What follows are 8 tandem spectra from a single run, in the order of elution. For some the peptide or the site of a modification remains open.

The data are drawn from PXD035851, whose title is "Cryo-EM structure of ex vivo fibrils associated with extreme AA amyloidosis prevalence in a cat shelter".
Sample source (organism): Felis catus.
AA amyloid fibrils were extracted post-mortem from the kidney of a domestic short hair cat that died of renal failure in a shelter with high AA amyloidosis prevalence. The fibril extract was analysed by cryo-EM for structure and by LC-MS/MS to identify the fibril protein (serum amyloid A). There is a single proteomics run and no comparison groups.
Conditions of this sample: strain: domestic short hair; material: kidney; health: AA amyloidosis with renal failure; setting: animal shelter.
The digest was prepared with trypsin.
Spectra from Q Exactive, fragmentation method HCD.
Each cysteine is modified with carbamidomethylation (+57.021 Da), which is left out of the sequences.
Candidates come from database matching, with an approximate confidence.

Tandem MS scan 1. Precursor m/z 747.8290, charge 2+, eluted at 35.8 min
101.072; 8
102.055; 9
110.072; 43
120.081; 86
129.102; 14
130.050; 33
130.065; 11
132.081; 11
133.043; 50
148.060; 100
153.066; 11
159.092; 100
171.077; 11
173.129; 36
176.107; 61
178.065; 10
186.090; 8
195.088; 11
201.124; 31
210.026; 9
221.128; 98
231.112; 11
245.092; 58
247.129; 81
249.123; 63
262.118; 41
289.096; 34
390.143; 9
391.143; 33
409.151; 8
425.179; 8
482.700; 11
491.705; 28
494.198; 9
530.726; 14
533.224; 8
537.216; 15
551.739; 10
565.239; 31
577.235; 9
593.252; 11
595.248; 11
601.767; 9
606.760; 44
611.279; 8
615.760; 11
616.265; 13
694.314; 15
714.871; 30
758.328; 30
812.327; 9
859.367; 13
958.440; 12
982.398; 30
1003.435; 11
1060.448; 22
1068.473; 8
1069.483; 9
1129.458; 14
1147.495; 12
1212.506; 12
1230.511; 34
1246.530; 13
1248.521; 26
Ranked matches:
1. FTCQVTHEGSTVE (confident, 99%)
PTMs: only the fixed ones; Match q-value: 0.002; Peptide ends: one end was not made by the enzyme
Assigned peaks: 148.060 [y1]; 247.129 [y2]; 758.328 [y7]; 859.367 [y8]; 958.440 [y9]; 1246.530 [y11]; 249.123 [b2]; 409.151 [b3]; 537.216 [b4]; 1003.435 [b8]; 1060.448 [b9]; 530.726 [b9^2]; 1147.495 [b10]; 1248.521 [b11]; 130.050 [y1-H2O]; 1069.483 [y10-NH3]; 231.112 [b2-H2O]; 391.143 [b3-H2O]; 1129.458 [b10-H2O]; 565.239 [b10-H2O^2]; 1230.511 [b11-H2O]; 615.760 [b11-H2O^2]; 616.265 [b11-NH3^2]; 221.128 [a2]; 173.129 [internal VT-CO]; 201.124 [internal VT]; 289.096 [internal CQ]; 390.143 [internal TCQ]; 425.179 [internal THEG]; 101.072 [Q immonium]; 102.055 [E immonium]; 110.072 [H immonium]; 120.081 [F immonium]; 133.043 [C(cam) immonium]

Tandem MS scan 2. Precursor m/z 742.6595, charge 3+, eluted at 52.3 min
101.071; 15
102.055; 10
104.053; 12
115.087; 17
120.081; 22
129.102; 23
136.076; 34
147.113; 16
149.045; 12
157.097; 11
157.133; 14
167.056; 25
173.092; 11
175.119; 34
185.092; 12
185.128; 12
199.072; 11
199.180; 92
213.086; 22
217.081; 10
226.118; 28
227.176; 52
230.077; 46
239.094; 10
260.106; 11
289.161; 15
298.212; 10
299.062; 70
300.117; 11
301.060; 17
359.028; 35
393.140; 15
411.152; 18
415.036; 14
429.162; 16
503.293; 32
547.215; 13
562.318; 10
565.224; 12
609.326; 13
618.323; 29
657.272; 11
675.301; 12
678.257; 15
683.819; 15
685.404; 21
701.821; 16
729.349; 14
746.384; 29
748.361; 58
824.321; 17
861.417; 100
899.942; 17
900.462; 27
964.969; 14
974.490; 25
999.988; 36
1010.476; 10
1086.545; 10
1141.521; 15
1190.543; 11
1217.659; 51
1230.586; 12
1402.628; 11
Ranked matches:
1. N[Deamidated]NYATMQPDSEIDQDTINR (tentative, 60%)
2. NN[Deamidated]YATMQPDSEIDQDTINR (doubtful, 35%)
Same sequence; the site is what is uncertain.
Assigned peaks, assuming the first: 175.119 [y1]; 289.161 [y2]; 503.293 [y4]; 618.323 [y5]; 746.384 [y6]; 861.417 [y7]; 974.490 [y8]; 1402.628 [y12]; 701.821 [y12^2]; 230.077 [b2]; 393.140 [b3]; 565.224 [b5]; 824.321 [b7]; 729.349 [y6-NH3]; 547.215 [b5-H2O]; 678.257 [b6-H2O]; 300.117 [internal PDS]; 429.162 [internal PDSE]; 657.272 [internal PDSEID]; 101.071 [Q immonium]; 102.055 [E immonium]; 104.053 [M immonium]; 136.076 [Y immonium]

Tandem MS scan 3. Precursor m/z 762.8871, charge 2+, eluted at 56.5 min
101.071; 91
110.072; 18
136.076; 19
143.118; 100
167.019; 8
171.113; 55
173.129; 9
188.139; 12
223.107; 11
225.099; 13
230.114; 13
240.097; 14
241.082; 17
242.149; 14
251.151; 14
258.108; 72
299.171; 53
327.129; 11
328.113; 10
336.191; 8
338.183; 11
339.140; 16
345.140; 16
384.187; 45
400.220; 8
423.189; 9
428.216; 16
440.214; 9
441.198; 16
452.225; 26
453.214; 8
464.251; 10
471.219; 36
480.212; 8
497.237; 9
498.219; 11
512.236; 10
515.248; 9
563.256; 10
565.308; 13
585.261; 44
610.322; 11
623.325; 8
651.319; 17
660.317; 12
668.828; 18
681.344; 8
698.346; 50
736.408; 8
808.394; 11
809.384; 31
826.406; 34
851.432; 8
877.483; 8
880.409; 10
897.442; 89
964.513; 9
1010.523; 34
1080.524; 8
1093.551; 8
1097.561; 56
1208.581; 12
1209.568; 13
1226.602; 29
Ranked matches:
1. GLQESLAQLNSHLD (confident, 99%)
PTMs: none; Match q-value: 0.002; Peptide ends: one end was not made by the enzyme
Assigned peaks: 384.187 [y3]; 471.219 [y4]; 585.261 [y5]; 698.346 [y6]; 826.406 [y7]; 897.442 [y8]; 1010.523 [y9]; 1097.561 [y10]; 1226.602 [y11]; 171.113 [b2]; 299.171 [b3]; 428.216 [b4]; 515.248 [b5]; 453.214 [y4-H2O]; 808.394 [y7-H2O]; 809.384 [y7-NH3]; 880.409 [y8-NH3]; 440.214 [y8-H2O^2]; 1080.524 [y10-NH3]; 1208.581 [y11-H2O]; 1209.568 [y11-NH3]; 668.828 [y12-H2O^2]; 497.237 [b5-H2O]; 498.219 [b5-NH3]; 610.322 [b6-H2O]; 143.118 [a2]; 400.220 [a4]; 225.099 [internal SH]; 230.114 [internal QE-CO]; 240.097 [internal QE-H2O]; 242.149 [internal LQ]; 251.151 [internal HL]; 258.108 [internal QE]; 327.129 [internal QES-H2O]; 338.183 [internal SHL]; 339.140 [internal NSH]; 345.140 [internal QES]; 452.225 [internal LNSH]; 101.071 [Q immonium]; 110.072 [H immonium]

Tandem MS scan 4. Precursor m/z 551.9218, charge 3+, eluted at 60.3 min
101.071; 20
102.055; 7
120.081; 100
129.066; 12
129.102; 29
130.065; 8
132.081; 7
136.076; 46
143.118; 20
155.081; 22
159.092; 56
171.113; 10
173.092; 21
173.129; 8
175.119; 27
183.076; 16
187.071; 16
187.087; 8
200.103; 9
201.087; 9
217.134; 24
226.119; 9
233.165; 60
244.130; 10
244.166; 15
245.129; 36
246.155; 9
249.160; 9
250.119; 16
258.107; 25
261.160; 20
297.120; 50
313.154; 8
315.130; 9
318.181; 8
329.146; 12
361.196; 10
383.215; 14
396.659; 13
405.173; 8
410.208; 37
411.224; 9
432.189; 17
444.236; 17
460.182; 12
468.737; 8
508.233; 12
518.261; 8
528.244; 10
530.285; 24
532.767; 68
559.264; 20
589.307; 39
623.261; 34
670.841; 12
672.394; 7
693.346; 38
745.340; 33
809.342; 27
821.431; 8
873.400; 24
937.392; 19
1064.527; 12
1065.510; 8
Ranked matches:
1. FLGEAAQGAWDM[Oxidation]WR (confident, 99%)
PTMs: oxidation on M12; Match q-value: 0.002; Peptide ends: one end was not made by the enzyme
Assigned peaks: 175.119 [y1]; 361.196 [y2]; 508.233 [y3]; 623.261 [y4]; 809.342 [y5]; 405.173 [y5^2]; 937.392 [y7]; 261.160 [b2]; 318.181 [b3]; 518.261 [b5]; 444.236 [y3-CH4SO]; 559.264 [y4-CH4SO]; 745.340 [y5-CH4SO]; 396.659 [y5-NH3^2]; 873.400 [y7-CH4SO]; 233.165 [a2]; 258.107 [internal GEA]; 329.146 [internal GEAA]; 101.071 [Q immonium]; 102.055 [E immonium]; 120.081 [F immonium]; 159.092 [W immonium]

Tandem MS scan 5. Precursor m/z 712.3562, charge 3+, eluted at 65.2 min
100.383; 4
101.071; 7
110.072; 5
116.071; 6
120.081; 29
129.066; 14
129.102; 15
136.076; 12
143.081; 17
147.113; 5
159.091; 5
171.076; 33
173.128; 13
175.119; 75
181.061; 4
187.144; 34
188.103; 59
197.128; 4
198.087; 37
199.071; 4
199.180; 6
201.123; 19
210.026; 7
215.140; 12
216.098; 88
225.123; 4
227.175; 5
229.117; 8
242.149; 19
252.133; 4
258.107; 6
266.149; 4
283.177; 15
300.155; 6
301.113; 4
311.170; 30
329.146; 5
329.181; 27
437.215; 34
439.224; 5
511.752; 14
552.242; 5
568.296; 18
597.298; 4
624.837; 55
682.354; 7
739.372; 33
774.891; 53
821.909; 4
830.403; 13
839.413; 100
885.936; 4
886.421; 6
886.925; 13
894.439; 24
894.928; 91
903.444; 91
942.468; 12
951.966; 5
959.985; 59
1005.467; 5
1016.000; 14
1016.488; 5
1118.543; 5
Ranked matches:
1. NTLQEANDILSNLRDFDR as its M+1 isotope (confident, 99%)
PTMs: none; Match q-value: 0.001
Assigned peaks: 175.119 [y1]; 437.215 [y3]; 552.242 [y4]; 511.752 [y8^2]; 568.296 [y9^2]; 624.837 [y10^2]; 682.354 [y11^2]; 739.372 [y12^2]; 774.891 [y13^2]; 839.413 [y14^2]; 903.444 [y15^2]; 959.985 [y16^2]; 216.098 [b2]; 329.181 [b3]; 1005.467 [y8-NH3]; 830.403 [y14-H2O^2]; 894.439 [y15-H2O^2]; 894.928 [y15-NH3^2]; 198.087 [b2-H2O]; 199.071 [b2-NH3]; 311.170 [b3-H2O]; 188.103 [a2]; 173.128 [internal LS-CO]; 187.144 [internal TL-CO]; 197.128 [internal TL-H2O]; 199.180 [internal IL-CO]; 201.123 [internal LS]; 215.140 [internal TL]; 227.175 [internal IL]; 229.117 [internal DI]; 242.149 [internal LQ]; 258.107 [internal QE]; 301.113 [internal AND]; 329.146 [internal QEA]; 101.071 [Q immonium]; 120.081 [F immonium]

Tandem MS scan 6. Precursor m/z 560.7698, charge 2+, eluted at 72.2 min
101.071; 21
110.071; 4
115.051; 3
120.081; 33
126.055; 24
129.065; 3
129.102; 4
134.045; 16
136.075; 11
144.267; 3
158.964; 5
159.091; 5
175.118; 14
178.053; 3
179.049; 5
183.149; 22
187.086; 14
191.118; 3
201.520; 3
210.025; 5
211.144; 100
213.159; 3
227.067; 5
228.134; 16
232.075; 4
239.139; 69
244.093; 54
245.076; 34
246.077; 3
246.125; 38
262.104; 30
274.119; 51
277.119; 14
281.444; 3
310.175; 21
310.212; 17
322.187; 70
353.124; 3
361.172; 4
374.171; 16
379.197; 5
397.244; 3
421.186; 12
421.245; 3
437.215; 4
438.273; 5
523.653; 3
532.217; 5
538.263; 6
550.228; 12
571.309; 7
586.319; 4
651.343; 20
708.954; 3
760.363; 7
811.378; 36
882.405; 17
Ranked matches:
1. SWFEPLVQD (confident, 99%)
PTMs: none; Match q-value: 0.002; Peptide ends: one end was not made by the enzyme
Assigned peaks: 134.045 [y1]; 262.104 [y2]; 361.172 [y3]; 571.309 [y5]; 274.119 [b2]; 421.186 [b3]; 550.228 [b4]; 760.363 [b6]; 244.093 [y2-H2O]; 245.076 [y2-NH3]; 532.217 [b4-H2O]; 246.125 [a2]; 310.212 [internal PLV]; 374.171 [internal FEP]; 438.273 [internal PLVQ]; 101.071 [Q immonium]; 120.081 [F immonium]; 159.091 [W immonium]

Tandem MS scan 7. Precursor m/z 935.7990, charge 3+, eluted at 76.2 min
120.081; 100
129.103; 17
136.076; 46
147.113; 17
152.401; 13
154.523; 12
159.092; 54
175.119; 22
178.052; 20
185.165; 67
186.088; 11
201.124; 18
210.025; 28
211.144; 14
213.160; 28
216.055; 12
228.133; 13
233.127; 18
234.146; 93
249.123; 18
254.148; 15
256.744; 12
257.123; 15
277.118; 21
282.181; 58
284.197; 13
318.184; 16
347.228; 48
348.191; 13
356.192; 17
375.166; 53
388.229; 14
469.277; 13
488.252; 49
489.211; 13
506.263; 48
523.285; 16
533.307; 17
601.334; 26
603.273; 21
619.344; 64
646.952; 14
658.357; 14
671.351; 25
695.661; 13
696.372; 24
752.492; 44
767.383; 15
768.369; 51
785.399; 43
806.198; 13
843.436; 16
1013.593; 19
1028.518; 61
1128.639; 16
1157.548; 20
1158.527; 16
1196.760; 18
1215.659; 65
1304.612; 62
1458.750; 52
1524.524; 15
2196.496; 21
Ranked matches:
1. IVANAAMNPYNLDIFEGQFYWISK as its M+1 isotope (confident, 99%)
PTMs: none; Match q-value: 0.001
Assigned peaks: 147.113 [y1]; 234.146 [y2]; 347.228 [y3]; 533.307 [y4]; 696.372 [y5]; 843.436 [y6]; 1028.518 [y8]; 213.160 [b2]; 284.197 [b3]; 469.277 [b5]; 671.351 [b7]; 785.399 [b8]; 129.103 [y1-H2O]; 523.285 [b6-NH3]; 767.383 [b8-H2O]; 768.369 [b8-NH3]; 185.165 [a2]; 186.088 [internal AN]; 201.124 [internal IS]; 228.133 [internal NL]; 249.123 [internal FE-CO]; 257.123 [internal ANA]; 277.118 [internal FE]; 356.192 [internal VANA]; 375.166 [internal NPY]; 488.252 [internal PYNL]; 489.211 [internal NPYN]; 603.273 [internal PYNLD]; 120.081 [F immonium]; 136.076 [Y immonium]; 159.092 [W immonium]

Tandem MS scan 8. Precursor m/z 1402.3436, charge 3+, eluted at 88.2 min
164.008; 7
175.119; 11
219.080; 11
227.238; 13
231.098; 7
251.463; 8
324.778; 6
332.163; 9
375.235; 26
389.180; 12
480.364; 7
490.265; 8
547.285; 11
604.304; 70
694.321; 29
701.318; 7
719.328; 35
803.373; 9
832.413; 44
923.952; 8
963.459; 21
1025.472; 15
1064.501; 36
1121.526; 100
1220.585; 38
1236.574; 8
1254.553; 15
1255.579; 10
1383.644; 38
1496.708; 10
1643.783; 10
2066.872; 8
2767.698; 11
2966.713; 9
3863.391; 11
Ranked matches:
1. M[Oxidation]ALFQSPAYTQPYQGSSVTLATEAFLYVGTMLDGGDLSR as its M+3 isotope (fairly confident, 85%)
PTMs: oxidation on M1
Assigned peaks: 175.119 [y1]; 375.235 [y3]; 490.265 [y4]; 547.285 [y5]; 604.304 [y6]; 719.328 [y7]; 832.413 [y8]; 963.459 [y9]; 1064.501 [y10]; 1121.526 [y11]; 1220.585 [y12]; 1383.644 [y13]; 1643.783 [y15]; 219.080 [b2]; 332.163 [b3]; 694.321 [b6]; 1025.472 [b9]; 701.318 [y7-H2O]; 1236.574 [b11-H2O]; 1496.708 [b13-H2O]; 231.098 [internal TE]; 389.180 [internal QPY]